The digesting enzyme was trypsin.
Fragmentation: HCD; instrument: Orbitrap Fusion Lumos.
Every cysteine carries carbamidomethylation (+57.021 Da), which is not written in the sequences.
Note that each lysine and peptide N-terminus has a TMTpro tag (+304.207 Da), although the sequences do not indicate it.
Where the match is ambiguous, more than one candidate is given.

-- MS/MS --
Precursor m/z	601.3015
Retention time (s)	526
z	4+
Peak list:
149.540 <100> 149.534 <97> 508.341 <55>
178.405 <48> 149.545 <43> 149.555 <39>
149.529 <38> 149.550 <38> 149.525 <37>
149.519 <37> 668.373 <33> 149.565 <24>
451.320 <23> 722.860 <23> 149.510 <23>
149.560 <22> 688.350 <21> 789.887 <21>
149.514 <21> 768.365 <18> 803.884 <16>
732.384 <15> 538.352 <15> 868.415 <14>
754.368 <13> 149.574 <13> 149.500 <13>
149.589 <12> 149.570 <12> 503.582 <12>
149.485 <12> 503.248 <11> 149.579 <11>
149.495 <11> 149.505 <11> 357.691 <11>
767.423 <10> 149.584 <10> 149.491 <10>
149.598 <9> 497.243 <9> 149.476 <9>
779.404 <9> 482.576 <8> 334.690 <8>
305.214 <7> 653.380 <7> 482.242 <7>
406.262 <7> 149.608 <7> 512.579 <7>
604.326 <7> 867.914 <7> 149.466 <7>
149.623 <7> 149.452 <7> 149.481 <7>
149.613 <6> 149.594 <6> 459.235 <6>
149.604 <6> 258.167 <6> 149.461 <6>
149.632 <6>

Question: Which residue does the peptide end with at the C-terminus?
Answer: K, lysine.

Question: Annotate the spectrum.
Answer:
* 508.341 = y2
* 668.373 = y3
* 451.320 = y1
* 688.350 = b9^2+
* 768.365 = b10^2+
* 803.884 = b11^2+
* 868.415 = b12^2+ iso1
* 779.404 = y4-NH3
* 334.690 = y3^2+
* 305.214 = tag ion
* 406.262 = b1
* 512.579 = b10^3+
* 867.914 = b12^2+
* 459.235 = b9^3+

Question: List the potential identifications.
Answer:
  THTGERPYECAQCGK	0.99

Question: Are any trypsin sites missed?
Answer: Count: 0.

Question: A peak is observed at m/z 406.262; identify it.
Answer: m/z 406.262 is due to b1, that is, the first residue (T), charge 1+.